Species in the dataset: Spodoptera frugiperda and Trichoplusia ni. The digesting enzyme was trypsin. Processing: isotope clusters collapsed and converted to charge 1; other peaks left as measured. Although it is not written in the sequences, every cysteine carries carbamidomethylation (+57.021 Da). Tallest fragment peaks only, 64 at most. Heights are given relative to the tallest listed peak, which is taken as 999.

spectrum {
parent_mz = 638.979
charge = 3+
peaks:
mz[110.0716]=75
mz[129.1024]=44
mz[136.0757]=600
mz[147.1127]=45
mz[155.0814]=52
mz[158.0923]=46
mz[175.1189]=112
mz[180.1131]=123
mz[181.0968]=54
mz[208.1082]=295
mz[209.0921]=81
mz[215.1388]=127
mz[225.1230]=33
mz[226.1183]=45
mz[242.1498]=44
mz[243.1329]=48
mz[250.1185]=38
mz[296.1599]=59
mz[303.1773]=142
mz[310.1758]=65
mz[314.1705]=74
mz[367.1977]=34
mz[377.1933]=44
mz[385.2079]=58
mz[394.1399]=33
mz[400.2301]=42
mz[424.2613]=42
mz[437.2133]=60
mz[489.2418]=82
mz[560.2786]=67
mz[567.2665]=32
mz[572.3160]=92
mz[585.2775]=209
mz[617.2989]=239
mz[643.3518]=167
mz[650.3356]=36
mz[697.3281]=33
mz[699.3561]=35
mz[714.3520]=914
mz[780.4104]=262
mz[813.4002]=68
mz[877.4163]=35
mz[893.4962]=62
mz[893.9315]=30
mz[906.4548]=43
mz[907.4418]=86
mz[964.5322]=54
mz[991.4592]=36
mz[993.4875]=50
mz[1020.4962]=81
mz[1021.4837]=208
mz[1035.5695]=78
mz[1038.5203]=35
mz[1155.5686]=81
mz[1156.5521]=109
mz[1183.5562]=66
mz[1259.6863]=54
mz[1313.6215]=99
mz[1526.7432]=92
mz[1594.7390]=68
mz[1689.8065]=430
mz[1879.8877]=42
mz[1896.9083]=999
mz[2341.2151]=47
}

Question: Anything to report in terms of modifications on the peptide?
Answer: No, there is none to report.

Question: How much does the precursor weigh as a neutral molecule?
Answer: Applying (m/z − 1.00728) × 3 yields 1913.915 Da.

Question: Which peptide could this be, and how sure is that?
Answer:
#1 QPYGRPPQNYPGAGEAGR (confidence 99%)

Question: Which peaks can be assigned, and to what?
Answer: 714.3520 -> y(8)+; 136.0757 -> imm. Y; 1689.8065 -> y(16)+; 208.1082 -> b(2)-H2O+; 617.2989 -> y(7)+; 585.2775 -> b(5)-NH3+; 1021.4837 -> b(9)-NH3+; 303.1773 -> y(3)+; 175.1189 -> y(1)+; 1313.6215 -> y(13)+; 1526.7432 -> y(15)+; 907.4418 -> b(8)-NH3+; 489.2418 -> y(5)+; 209.0921 -> b(2)-NH3+; 1020.4962 -> b(9)-H2O+; 1594.7390 -> b(15)-H2O+; 560.2786 -> y(6)+; 1183.5562 -> b(10)-H2O+; 437.2133 -> PPQN internal; 155.0814 -> PG internal; 158.0923 -> y(1)-NH3+; 226.1183 -> b(2)+; 377.1933 -> YGR internal; 906.4548 -> b(8)-H2O+; 991.4592 -> y(10)+; 877.4163 -> y(9)+; 699.3561 -> b(6)+; 697.3281 -> y(8)-NH3+; 893.9315 -> y(17)++

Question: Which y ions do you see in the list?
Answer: y1, y3, y5, y6, y7, y8, y9, y10, y13, y15, y16 and y17.

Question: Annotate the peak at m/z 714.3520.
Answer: The ion at m/z 714.3520 is y(8)+, corresponding to the last 8 residues (PGAGEAGR), charge 1+.